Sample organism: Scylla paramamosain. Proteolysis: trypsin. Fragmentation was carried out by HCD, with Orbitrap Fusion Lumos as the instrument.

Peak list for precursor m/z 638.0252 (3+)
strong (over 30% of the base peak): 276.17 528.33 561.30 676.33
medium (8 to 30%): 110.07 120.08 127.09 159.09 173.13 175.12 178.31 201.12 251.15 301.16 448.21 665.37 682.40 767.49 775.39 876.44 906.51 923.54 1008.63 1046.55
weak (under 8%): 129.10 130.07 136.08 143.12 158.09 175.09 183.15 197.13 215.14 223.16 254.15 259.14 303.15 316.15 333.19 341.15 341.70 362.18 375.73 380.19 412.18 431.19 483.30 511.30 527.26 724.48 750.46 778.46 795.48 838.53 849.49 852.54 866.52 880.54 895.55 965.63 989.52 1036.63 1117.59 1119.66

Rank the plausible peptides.
GSRPIK[+43.0058]LAGLTVDIGDTR - 0.90

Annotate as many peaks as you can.
175.12 -> y1, 276.17 -> y2, 448.21 -> y4, 561.30 -> y5, 676.33 -> y6, 775.39 -> y7, 876.44 -> y8, 989.52 -> y9, 1046.55 -> y10, 1117.59 -> y11, 301.16 -> b3, 511.30 -> b5, 682.40 -> b6, 341.70 -> b6 2+, 795.48 -> b7, 866.52 -> b8, 923.54 -> b9, 1036.63 -> b10, 158.09 -> y1-NH3, 259.14 -> y2-NH3, 431.19 -> y4-NH3, 665.37 -> b6-NH3, 333.19 -> b6-NH3 2+, 778.46 -> b7-NH3, 849.49 -> b8-NH3, 906.51 -> b9-NH3, 1119.66 -> b11-H2O, 483.30 -> a5, 767.49 -> a7, 838.53 -> a8, 895.55 -> a9, 1008.63 -> a10, 173.13 -> internal-TV-CO, 197.13 -> internal-LT-H2O, 201.12 -> internal-TV, 215.14 -> internal-LT, 316.15 -> internal-TVD

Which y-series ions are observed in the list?
y1, y2, y4, y5, y6, y7, y8, y9, y10 and y11.

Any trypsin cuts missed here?
No missed sites.